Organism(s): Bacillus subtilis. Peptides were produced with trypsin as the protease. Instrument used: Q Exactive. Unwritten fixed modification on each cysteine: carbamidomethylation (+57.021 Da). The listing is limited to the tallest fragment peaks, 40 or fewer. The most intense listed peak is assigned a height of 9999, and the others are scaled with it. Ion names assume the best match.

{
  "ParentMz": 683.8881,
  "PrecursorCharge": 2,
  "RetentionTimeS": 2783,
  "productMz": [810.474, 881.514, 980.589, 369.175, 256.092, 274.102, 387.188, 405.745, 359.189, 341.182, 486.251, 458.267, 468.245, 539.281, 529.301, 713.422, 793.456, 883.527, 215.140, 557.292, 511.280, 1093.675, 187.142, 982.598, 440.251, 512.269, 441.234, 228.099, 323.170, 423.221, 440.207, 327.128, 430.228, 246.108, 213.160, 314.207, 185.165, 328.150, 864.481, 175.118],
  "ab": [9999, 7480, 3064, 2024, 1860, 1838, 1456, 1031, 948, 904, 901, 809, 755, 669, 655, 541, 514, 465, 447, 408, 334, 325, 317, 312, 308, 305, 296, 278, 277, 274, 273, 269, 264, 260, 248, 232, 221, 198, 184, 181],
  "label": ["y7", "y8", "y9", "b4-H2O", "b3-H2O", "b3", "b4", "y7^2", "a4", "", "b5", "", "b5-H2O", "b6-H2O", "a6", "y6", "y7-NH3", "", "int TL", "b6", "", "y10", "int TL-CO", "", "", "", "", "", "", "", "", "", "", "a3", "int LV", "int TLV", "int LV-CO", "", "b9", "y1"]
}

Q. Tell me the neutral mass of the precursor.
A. Taking the proton mass 1.00728 off the m/z and then multiplying by 2 gives 1365.762 Da.

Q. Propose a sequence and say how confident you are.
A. N[Deamidated]GTLVAPPLTNLR
Estimated confidence: almost certain, 98%

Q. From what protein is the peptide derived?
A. Cortical fragment-lytic enzyme (sleL, P37531), residues 144 to 156; it is shared, with other genes numbering 1.

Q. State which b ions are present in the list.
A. b3, b4, b5, b6 and b9.

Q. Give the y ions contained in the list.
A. y1, y6, y7, y8, y9 and y10.

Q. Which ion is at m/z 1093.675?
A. The ion observed at m/z 1093.675 is y10. It represents the last 10 residues (LVAPPLTNLR), charge 1+.